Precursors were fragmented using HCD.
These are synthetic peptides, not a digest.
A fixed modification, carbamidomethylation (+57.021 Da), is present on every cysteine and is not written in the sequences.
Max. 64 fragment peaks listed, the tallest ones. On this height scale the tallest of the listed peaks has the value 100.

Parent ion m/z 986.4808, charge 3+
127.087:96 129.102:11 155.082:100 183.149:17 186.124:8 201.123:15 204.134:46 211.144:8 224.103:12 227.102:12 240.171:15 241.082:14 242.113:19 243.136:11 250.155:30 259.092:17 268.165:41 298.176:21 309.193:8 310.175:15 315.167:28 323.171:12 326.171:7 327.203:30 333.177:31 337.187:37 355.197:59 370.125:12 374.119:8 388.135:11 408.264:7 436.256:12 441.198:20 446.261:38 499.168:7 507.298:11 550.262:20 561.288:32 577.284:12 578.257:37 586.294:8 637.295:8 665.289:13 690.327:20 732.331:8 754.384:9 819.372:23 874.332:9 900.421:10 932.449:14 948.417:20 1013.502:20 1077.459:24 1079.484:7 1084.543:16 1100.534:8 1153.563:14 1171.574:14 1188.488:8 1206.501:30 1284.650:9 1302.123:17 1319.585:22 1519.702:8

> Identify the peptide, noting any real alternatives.
GPLSPEVDHPGPALASLLEEEEEDLEGK
Posterior probability: 0.99

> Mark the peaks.
204.134 → y2+
333.177 → y3+
446.261 → y4+
561.288 → y5+
690.327 → y6+
819.372 → y7+
948.417 → y8+
1077.459 → y9+
1206.501 → y10+
1319.585 → y11+
1519.702 → y13+
1013.502 → y19++
1302.123 → y24++
155.082 → b2+
268.165 → b3+
355.197 → b4+
932.449 → b9+
129.102 → y1-H2O+
186.124 → y2-H2O+
315.167 → y3-H2O+
1188.488 → y10-H2O+
250.155 → b3-H2O+
337.187 → b4-H2O+
754.384 → b16-H2O++
127.087 → a2+
240.171 → a3+
327.203 → a4+
183.149 → internal PL-CO
201.123 → internal LS
211.144 → internal PL
227.102 → internal PE
241.082 → internal EE-H2O
243.136 → internal LE
259.092 → internal EE
298.176 → internal PLS
323.171 → internal PGPA
326.171 → internal PEV
370.125 → internal EEE-H2O
374.119 → internal EED
388.135 → internal EEE
436.256 → internal PGPAL
441.198 → internal PEVD
578.257 → internal PEVDH